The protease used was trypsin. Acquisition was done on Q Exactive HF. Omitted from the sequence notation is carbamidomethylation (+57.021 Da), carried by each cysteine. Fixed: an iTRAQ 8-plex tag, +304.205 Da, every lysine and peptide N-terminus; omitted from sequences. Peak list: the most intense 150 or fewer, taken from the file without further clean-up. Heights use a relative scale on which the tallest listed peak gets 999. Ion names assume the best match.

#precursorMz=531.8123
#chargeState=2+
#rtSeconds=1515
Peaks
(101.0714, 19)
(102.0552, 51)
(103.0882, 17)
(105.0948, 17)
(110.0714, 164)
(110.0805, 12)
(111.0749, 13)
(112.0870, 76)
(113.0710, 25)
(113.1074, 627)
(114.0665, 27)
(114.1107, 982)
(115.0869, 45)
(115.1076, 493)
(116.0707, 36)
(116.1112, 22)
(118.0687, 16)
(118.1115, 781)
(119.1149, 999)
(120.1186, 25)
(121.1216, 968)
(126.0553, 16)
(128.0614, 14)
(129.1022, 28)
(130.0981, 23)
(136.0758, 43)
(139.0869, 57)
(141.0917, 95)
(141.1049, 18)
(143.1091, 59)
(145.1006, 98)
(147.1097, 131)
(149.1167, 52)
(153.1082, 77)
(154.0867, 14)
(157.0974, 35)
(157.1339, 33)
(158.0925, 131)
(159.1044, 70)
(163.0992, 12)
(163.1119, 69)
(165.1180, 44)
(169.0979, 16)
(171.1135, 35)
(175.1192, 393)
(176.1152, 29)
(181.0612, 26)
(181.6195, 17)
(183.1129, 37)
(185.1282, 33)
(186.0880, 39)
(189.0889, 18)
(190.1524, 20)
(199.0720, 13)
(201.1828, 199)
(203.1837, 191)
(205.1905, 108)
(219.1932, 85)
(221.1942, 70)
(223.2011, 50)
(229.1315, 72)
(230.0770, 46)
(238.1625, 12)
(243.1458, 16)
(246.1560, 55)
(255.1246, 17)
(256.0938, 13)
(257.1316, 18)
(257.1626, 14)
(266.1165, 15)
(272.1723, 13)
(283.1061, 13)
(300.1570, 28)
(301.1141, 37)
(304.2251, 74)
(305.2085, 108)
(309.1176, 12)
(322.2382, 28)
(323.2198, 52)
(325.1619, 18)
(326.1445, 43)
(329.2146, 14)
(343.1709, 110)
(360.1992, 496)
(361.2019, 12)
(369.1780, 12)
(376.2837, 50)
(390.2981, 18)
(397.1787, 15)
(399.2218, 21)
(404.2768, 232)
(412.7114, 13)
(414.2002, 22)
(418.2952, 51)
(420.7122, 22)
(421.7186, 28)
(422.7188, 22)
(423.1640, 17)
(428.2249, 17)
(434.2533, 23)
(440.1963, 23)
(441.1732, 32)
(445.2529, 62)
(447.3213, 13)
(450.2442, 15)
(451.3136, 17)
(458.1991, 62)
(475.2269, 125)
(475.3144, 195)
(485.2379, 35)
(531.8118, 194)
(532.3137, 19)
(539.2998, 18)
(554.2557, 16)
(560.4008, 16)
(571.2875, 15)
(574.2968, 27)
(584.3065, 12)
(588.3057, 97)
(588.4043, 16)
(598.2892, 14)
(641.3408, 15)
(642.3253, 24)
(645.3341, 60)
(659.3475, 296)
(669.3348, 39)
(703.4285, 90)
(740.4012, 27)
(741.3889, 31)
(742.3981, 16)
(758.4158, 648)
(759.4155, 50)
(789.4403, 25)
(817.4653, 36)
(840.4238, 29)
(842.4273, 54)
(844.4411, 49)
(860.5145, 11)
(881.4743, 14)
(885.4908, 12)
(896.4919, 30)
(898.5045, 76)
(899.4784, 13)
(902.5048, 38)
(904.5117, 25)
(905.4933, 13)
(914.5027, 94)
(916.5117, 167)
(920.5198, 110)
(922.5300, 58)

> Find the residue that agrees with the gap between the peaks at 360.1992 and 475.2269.
The gap amounts to 115.0277; the matching residue is aspartate (D) at residue mass 115.0269.

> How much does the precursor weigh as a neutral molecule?
Mass (neutral) 1061.610 Da, computed as (m/z − 1.00728) × 2.

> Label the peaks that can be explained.
ion	m/z
y1 +R	175.1192
y2 +A	246.1560
y3 +N	360.1992
y4 +D	475.2269
y5 +I	588.3057
y6 +A	659.3475
b1 +V	404.2768
b2 +A	475.3144
b3 +I	588.4043
b4 +D	703.4285
b5 +N	817.4653
y1-17	158.0925
y2-17	229.1315
y3-17	343.1709
y4-17	458.1991
y5-17	571.2875
y6-18	641.3408
y6-17	642.3253
a1	376.2837
a2	447.3213
a3	560.4008
prec(2+)	531.8118
int AID	300.1570
int DNA	301.1141
int AIDN	414.2002
Imm-R-17	112.0870
reporter	113.1074
reporter	114.1107
reporter	115.1076
reporter	116.1112
reporter	118.1115
reporter	119.1149
reporter	120.1186
reporter	121.1216
y3 iso1	361.2019
prec(2+) iso1	532.3137

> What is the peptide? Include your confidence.
VAIDNAR 0.99

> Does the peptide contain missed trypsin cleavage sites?
None.

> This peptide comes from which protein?
SKI/SNO/DAC domain-containing protein (A0A8C2NY42), residues 634 to 640 (not unique: other genes encoding it, 4).

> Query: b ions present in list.
b1, b2, b3, b4 and b5.

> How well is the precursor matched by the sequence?
By calculation the m/z is 531.8141, which means an error of -3.4 ppm.